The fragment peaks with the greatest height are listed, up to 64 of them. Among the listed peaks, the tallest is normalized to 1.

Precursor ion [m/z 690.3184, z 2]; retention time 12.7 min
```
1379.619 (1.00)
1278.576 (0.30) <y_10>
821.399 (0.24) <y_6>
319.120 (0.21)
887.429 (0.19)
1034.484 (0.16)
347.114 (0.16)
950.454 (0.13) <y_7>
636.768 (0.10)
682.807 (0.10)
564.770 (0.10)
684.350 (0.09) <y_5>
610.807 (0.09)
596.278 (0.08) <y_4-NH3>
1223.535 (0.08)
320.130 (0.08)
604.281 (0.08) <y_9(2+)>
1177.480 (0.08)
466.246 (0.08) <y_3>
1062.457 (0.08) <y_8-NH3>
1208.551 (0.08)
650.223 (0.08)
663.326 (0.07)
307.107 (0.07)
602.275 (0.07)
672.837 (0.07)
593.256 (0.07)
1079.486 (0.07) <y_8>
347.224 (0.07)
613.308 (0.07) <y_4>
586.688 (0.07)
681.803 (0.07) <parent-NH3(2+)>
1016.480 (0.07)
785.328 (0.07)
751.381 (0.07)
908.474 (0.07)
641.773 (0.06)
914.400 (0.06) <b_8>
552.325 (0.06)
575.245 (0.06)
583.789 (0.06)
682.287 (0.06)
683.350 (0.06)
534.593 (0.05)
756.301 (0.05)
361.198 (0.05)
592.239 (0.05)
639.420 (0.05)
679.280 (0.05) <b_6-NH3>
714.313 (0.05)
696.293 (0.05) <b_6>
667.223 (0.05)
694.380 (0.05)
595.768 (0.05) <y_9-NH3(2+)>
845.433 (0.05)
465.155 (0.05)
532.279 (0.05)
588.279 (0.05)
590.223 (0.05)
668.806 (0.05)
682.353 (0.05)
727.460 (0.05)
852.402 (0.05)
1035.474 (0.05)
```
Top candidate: TAQEEHAFYQR, 0.99
Mods: none | Molecular formula: C60H86N18O20 | Error: -3.1 ppm | Share of listed intensity explained: 25% | Bonds covered: 8 of 10 | Observed mass: 1378.622 Da

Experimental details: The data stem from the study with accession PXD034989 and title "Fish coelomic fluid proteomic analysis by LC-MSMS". Proteins were digested with trypsin. Acquisition was done on timsTOF Pro.